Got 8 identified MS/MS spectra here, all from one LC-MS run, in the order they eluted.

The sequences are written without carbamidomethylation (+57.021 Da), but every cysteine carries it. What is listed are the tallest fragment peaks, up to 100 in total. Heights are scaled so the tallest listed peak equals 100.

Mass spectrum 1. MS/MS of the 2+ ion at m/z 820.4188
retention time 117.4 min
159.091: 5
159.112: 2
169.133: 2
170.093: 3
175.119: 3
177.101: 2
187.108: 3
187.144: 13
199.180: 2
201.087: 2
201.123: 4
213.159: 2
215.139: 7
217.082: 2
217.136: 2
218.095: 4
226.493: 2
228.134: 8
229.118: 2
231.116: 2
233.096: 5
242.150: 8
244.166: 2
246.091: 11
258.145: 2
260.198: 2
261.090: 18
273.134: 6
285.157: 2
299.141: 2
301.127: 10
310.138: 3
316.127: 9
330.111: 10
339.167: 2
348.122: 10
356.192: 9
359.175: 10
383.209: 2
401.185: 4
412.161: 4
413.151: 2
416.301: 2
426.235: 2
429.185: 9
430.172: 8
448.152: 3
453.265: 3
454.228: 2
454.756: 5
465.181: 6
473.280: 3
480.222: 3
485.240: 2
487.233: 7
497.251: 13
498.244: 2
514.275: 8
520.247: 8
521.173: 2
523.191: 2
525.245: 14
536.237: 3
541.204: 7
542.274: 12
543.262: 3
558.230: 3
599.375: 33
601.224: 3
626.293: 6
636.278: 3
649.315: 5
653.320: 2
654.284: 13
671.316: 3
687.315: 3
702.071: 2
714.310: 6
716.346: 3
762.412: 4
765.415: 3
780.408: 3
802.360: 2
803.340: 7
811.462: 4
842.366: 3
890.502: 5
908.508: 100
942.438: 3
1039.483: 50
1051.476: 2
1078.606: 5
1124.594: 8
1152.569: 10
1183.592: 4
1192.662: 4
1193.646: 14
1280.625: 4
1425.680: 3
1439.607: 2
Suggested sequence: MESVN(+0.98)GLPPDPEILK (prob. 90%)
Modified residues: deamidation on N5; Formula: C72H118N16O25S; Calculated mass: 1638.8175 Da; Backbone bonds with an ion: 8 of 14; Precursor neutral mass: 1638.823 Da
Peak identities: [(260.198, "y2+"), (599.375, "y5+"), (811.462, "y7+"), (908.508, "y8+"), (454.756, "y8++"), (1078.606, "y10+"), (1193.646, "y11+"), (261.090, "b2+"), (348.122, "b3+"), (890.502, "y8-H2O+"), (330.111, "b3-H2O+"), (429.185, "b4-H2O+"), (601.224, "b6-H2O+"), (714.310, "b7-H2O+"), (233.096, "a2+"), (310.138, "PPD internal"), (536.237, "PPDPE internal"), (649.315, "PPDPEI internal")]

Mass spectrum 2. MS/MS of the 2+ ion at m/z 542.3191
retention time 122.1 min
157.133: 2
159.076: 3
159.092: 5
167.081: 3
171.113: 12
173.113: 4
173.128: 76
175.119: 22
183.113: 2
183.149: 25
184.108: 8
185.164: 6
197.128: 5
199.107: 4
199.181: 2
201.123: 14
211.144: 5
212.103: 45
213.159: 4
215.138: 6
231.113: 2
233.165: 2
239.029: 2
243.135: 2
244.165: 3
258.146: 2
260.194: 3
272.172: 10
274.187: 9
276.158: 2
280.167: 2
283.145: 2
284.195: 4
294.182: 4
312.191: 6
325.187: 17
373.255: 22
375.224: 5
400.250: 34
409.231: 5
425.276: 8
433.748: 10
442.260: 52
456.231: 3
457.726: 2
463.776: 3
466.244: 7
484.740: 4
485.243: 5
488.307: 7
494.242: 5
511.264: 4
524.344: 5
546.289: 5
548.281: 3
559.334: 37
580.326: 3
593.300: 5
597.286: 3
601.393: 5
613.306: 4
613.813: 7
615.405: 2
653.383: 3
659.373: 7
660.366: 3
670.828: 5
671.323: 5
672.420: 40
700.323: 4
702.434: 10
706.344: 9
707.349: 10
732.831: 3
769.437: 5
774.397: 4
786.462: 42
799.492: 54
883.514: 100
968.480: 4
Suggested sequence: SIPNLWVVR (prob. 99%)
Modified residues: none; Formula: C51H82N14O12; Calculated mass: 1082.6237 Da; Backbone bonds with an ion: 7 of 8; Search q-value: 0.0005; Precursor neutral mass: 1082.624 Da
Peak identities: [(175.119, "y1+"), (274.187, "y2+"), (373.255, "y3+"), (559.334, "y4+"), (672.420, "y5+"), (786.462, "y6+"), (883.514, "y7+"), (442.260, "y7++"), (201.123, "b2+"), (769.437, "y6-NH3+"), (433.748, "y7-NH3++"), (183.113, "b2-H2O+"), (173.128, "a2+"), (183.149, "IP-CO internal"), (184.108, "PN-CO internal"), (211.144, "IP internal"), (212.103, "PN internal"), (325.187, "IPN internal"), (511.264, "PNLW internal"), (159.092, "imm W")]

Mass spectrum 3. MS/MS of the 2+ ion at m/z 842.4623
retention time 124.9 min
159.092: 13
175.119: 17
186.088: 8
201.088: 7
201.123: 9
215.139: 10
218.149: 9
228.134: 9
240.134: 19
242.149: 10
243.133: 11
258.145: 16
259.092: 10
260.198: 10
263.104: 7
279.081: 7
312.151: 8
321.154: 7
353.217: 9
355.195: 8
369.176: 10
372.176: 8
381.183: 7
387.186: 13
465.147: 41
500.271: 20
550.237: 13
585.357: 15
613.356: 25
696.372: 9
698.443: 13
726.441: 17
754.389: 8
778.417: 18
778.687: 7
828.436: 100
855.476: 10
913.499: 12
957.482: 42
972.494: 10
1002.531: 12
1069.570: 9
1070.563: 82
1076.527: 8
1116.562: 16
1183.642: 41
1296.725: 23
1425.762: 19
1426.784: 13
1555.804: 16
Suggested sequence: KEELLLEPWELQR with an M+1 precursor (prob. 99%)
Modified residues: none; Formula: C77H123N19O23; Calculated mass: 1681.9039 Da; Backbone bonds with an ion: 7 of 12; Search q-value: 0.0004; Precursor neutral mass: 1682.910 Da (M+1 peak)
Peak identities: [(175.119, "y1+"), (828.436, "y6+"), (957.482, "y7+"), (1070.563, "y8+"), (1183.642, "y9+"), (1296.725, "y10+"), (1425.762, "y11+"), (258.145, "b2+"), (387.186, "b3+"), (500.271, "b4+"), (613.356, "b5+"), (726.441, "b6+"), (855.476, "b7+"), (240.134, "b2-H2O+"), (369.176, "b3-H2O+"), (585.357, "a5+"), (698.443, "a6+"), (215.139, "EL-CO internal"), (242.149, "LQ internal"), (243.133, "EL internal"), (259.092, "EE internal"), (372.176, "EEL internal"), (159.092, "imm W")]

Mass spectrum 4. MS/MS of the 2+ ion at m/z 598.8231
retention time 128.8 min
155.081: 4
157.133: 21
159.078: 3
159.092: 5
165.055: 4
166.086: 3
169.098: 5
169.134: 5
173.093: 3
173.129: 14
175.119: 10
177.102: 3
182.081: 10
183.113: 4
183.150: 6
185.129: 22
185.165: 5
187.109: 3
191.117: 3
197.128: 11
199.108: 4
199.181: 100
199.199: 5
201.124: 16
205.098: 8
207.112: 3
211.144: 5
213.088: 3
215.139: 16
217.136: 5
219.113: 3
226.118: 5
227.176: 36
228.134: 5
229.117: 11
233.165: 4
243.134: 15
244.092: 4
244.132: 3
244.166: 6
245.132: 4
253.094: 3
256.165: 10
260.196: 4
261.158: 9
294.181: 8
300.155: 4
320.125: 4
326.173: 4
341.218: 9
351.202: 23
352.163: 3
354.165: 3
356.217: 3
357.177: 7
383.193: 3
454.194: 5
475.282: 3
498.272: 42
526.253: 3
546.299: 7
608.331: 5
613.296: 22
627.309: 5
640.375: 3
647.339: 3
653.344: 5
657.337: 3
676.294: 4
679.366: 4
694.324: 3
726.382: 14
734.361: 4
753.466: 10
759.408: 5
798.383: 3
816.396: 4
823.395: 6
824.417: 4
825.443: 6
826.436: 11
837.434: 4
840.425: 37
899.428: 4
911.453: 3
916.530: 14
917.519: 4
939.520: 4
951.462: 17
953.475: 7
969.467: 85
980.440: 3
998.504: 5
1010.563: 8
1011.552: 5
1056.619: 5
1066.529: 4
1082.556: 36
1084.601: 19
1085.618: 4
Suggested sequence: ILENLDFGFK with an M+1 precursor (prob. 99%)
Modified residues: none; Formula: C57H86N12O16; Calculated mass: 1194.6285 Da; Backbone bonds with an ion: 8 of 9; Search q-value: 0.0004; Precursor neutral mass: 1195.632 Da (M+1 peak)
Peak identities: [(294.181, "y2+"), (351.202, "y3+"), (498.272, "y4+"), (613.296, "y5+"), (726.382, "y6+"), (840.425, "y7+"), (969.467, "y8+"), (1082.556, "y9+"), (227.176, "b2+"), (356.217, "b3+"), (823.395, "y7-NH3+"), (951.462, "y8-H2O+"), (199.181, "a2+"), (177.102, "FG-CO internal"), (201.124, "LD-CO internal"), (205.098, "FG internal"), (215.139, "LE-CO internal"), (228.134, "NL internal"), (229.117, "LD internal"), (243.134, "LE internal"), (244.092, "EN internal"), (320.125, "DFG internal"), (352.163, "FGF internal"), (357.177, "LEN internal")]

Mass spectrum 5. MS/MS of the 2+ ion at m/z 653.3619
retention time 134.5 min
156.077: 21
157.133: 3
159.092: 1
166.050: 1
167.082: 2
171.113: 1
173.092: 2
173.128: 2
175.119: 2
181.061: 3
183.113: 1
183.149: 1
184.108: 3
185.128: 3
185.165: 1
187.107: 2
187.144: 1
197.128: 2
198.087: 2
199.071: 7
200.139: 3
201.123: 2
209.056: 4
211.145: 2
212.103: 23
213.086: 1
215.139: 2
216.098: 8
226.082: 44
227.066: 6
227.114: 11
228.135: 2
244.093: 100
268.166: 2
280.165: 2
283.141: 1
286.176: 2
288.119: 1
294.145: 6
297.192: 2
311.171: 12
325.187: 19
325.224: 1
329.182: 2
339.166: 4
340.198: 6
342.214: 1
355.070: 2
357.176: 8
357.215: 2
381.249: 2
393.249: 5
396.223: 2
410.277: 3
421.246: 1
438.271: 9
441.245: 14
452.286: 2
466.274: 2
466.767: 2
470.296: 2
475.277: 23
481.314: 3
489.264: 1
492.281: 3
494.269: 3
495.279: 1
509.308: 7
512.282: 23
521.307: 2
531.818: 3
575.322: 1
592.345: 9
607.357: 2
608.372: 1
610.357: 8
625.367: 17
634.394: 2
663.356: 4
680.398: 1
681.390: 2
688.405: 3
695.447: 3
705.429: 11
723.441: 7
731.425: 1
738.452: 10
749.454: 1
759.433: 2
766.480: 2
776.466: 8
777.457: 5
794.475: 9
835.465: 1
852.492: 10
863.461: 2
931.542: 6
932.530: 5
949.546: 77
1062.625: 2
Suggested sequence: ENIPNLLATLAH (prob. 99%)
Modified residues: none; Formula: C58H96N16O18; Calculated mass: 1304.7089 Da; Backbone bonds with an ion: 10 of 11; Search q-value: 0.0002; Precursor neutral mass: 1304.709 Da
Peak identities: [(156.077, "y1+"), (227.114, "y2+"), (340.198, "y3+"), (441.245, "y4+"), (512.282, "y5+"), (625.367, "y6+"), (738.452, "y7+"), (852.492, "y8+"), (949.546, "y9+"), (475.277, "y9++"), (1062.625, "y10+"), (531.818, "y10++"), (244.093, "b2+"), (357.176, "b3+"), (494.269, "y5-H2O+"), (607.357, "y6-H2O+"), (835.465, "y8-NH3+"), (931.542, "y9-H2O+"), (466.274, "y9-H2O++"), (466.767, "y9-NH3++"), (226.082, "b2-H2O+"), (227.066, "b2-NH3+"), (339.166, "b3-H2O+"), (216.098, "a2+"), (329.182, "a3+"), (157.133, "LA-CO internal"), (173.092, "AT internal"), (183.149, "IP-CO internal"), (184.108, "PN-CO internal"), (185.128, "LA internal"), (187.144, "TL-CO internal"), (197.128, "TL-H2O internal"), (200.139, "NI-CO internal"), (211.145, "IP internal"), (212.103, "PN internal"), (215.139, "TL internal"), (228.135, "NI internal"), (268.166, "LAT-H2O internal"), (286.176, "LAT internal"), (325.187, "NIP internal"), (357.215, "ATLA internal"), (438.271, "IPNL internal"), (509.308, "PNLLA internal"), (610.357, "PNLLAT internal")]

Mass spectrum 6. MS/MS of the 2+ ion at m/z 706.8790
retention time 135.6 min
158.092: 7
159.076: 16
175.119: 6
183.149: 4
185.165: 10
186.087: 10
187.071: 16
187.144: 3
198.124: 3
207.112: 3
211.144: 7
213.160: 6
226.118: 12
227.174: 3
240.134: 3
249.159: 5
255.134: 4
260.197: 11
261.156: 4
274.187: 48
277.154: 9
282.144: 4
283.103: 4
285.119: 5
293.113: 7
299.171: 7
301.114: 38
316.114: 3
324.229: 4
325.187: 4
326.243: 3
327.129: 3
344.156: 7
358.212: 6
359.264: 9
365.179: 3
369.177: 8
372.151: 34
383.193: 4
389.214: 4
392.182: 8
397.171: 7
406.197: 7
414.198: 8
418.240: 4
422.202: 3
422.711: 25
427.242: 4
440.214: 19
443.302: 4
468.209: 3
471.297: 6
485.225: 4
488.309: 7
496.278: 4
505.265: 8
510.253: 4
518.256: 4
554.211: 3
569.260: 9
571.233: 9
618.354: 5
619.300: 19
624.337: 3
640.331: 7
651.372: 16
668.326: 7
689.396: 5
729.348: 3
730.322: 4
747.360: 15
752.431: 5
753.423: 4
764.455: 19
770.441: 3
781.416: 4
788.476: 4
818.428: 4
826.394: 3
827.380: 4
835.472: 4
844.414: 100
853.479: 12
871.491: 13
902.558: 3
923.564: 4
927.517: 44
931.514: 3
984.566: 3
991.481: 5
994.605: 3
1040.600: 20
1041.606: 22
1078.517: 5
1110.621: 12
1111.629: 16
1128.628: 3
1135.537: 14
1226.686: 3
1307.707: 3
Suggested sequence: DANALYLYEVLK with an M+1 precursor (prob. 99%)
Modified residues: none; Formula: C66H102N14O20; Calculated mass: 1410.7395 Da; Backbone bonds with an ion: 9 of 11; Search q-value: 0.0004; Precursor neutral mass: 1411.743 Da (M+1 peak)
Peak identities: [(260.197, "y2+"), (359.264, "y3+"), (488.309, "y4+"), (651.372, "y5+"), (764.455, "y6+"), (927.517, "y7+"), (1040.600, "y8+"), (1111.629, "y9+"), (187.071, "b2+"), (301.114, "b3+"), (372.151, "b4+"), (283.103, "b3-H2O+"), (468.209, "b5-NH3+"), (1135.537, "b10-NH3+"), (159.076, "a2+"), (344.156, "a4+"), (299.171, "NAL internal"), (392.182, "YEV internal"), (406.197, "LYE internal"), (505.265, "LYEV internal"), (569.260, "YLYE internal"), (1041.606, "y8+ isotope")]

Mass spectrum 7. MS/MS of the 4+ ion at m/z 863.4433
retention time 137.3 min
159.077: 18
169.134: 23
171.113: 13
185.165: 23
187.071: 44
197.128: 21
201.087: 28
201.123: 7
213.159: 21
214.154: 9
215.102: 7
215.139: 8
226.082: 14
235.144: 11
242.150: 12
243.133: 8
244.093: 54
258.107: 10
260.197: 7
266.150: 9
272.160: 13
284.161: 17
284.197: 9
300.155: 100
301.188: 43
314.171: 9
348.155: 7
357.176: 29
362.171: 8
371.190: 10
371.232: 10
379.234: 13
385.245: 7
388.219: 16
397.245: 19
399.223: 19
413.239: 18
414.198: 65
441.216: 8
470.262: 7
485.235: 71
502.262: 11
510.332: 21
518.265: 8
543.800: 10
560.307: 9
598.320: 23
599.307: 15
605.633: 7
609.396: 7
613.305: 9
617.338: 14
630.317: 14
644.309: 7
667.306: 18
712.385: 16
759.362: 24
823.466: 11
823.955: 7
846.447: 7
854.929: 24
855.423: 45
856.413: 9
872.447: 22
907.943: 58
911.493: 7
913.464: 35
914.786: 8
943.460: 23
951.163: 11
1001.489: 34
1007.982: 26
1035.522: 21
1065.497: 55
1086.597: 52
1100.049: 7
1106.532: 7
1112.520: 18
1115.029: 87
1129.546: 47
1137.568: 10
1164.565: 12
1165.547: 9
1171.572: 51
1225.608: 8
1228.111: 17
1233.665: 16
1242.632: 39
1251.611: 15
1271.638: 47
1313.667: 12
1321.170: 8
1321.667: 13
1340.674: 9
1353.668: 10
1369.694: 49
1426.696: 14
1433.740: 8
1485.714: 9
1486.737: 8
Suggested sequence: GELVAELPVSLIVDEAPVYDRPYKEPEYMK with an M+1 precursor (prob. 99%)
Modified residues: none; Formula: C158H245N35O49S; Calculated mass: 3448.7476 Da; Backbone bonds with an ion: 18 of 29; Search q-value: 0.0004; Precursor neutral mass: 3449.744 Da (M+1 peak)
Peak identities: [(441.216, "y3+"), (667.306, "y5+"), (1340.674, "y10+"), (907.943, "y14++"), (605.633, "y14+++"), (943.460, "y15++"), (1007.982, "y16++"), (1065.497, "y17++"), (1115.029, "y18++"), (1171.572, "y19++"), (1228.111, "y20++"), (1271.638, "y21++"), (1321.170, "y22++"), (1369.694, "y23++"), (913.464, "y23+++"), (951.163, "y24+++"), (187.071, "b2+"), (300.155, "b3+"), (399.223, "b4+"), (470.262, "b5+"), (599.307, "b6+"), (712.385, "b7+"), (1106.532, "y18-NH3++"), (159.077, "a2+"), (272.160, "a3+"), (371.232, "a4+"), (266.150, "PVS-H2O internal"), (284.161, "PVS internal"), (284.197, "LVA internal"), (314.171, "AEL internal"), (397.245, "LPVS internal"), (413.239, "ELVA internal"), (510.332, "PVSLI internal"), (609.396, "PVSLIV internal"), (1321.667, "y22++ isotope")]

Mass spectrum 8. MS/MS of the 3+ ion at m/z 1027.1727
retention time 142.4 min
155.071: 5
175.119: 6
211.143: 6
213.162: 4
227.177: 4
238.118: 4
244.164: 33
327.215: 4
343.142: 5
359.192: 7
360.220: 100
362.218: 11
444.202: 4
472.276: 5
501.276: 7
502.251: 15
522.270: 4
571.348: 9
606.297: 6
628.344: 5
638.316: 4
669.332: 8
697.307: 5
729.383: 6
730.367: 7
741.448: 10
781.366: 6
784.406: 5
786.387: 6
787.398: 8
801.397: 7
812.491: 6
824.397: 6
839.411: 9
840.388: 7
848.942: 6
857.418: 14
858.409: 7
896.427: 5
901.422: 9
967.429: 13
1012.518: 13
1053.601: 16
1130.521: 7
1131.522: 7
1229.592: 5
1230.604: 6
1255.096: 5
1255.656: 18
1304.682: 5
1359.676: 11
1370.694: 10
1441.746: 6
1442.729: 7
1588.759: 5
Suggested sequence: TSPSAWNLPLYEMFADPMNTAGLVIDPK with an M+1 precursor (prob. 90%)
Modified residues: none; Formula: C140H212N32O42S2; Calculated mass: 3077.4878 Da; Backbone bonds with an ion: 13 of 27; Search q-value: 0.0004; Precursor neutral mass: 3078.496 Da (M+1 peak)
Peak identities: [(244.164, "y2+"), (359.192, "y3+"), (472.276, "y4+"), (571.348, "y5+"), (741.448, "y7+"), (812.491, "y8+"), (1255.656, "y12+"), (628.344, "y12++"), (1370.694, "y13+"), (1441.746, "y14+"), (444.202, "b5+"), (857.418, "b8+"), (1230.604, "b11+"), (1359.676, "b12+"), (362.218, "y7-H2O++"), (786.387, "y15-NH3++"), (839.411, "b8-H2O+"), (840.388, "b8-NH3+"), (343.142, "PMN internal"), (669.332, "PSAWNL internal")]

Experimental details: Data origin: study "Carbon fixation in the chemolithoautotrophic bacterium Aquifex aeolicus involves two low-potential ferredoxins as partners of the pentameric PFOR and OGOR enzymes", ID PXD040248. Sample source (organism): Aquifex aeolicus. Experimental condition: strain: VF5; material: cells; medium: SME mineral medium with thiosulfate under H2/CO2; time: late exponential phase; extract: total protein extract (5% SDS), S-Trap digestion. The peptides result from digestion with trypsin. For these measurements the instrument was Q Exactive and fragmentation was done by HCD.